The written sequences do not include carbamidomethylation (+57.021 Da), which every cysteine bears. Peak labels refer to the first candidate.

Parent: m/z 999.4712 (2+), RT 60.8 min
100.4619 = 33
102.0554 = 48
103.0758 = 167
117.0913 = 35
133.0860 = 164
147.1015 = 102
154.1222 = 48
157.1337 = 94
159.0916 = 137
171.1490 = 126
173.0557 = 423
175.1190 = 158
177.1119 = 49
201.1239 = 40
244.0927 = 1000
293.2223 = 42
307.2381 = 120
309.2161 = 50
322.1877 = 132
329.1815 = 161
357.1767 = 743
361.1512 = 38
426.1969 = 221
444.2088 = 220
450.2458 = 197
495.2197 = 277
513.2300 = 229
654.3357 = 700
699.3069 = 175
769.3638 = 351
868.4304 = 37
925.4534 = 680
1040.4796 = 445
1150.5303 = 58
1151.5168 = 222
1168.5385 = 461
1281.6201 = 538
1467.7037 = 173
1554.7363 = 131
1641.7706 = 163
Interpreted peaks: y1 175.1190 | y2 322.1877 | y3 450.2458 | y5 654.3357 | y6 769.3638 | y7 868.4304 | y8 925.4534 | y9 1040.4796 | y10 1168.5385 | y11 1281.6201 | y12 1467.7037 | y13 1554.7363 | y14 1641.7706 | b1 173.0557 | b2 244.0927 | b3 357.1767 | b4 444.2088 | y10-H2O 1150.5303 | y10-NH3 1151.5168 | b4-H2O 426.1969 | b5-H2O 513.2300 | b6-H2O 699.3069 | a3 329.1815 | int LS 201.1239 | int SSW 361.1512 | E immonium 102.0554 | W immonium 159.0916
Candidate: [Carbamyl]-EALSSWLQDGVDGFQFR 0.90
Modifications: carbamylation on the N-terminus
Chemical formula: C89H128N24O29
Backbone bonds with an ion: 15 of 16
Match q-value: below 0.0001
Source protein: Amino acid transporter heavy chain SLC3A2 (Slc3a2, P10852)
Position in protein: 226-242
Stretches of unproven order: G13-F14

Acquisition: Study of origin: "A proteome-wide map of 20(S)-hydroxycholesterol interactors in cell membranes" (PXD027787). The material is from Mus musculus. The sample: strain: NIH3T3; material: cell lysate; extract: biotinylated 20(S)-hydroxycholesterol probe pulldown. Cleavage enzyme: trypsin. Tandem mass spectra were obtained by HCD.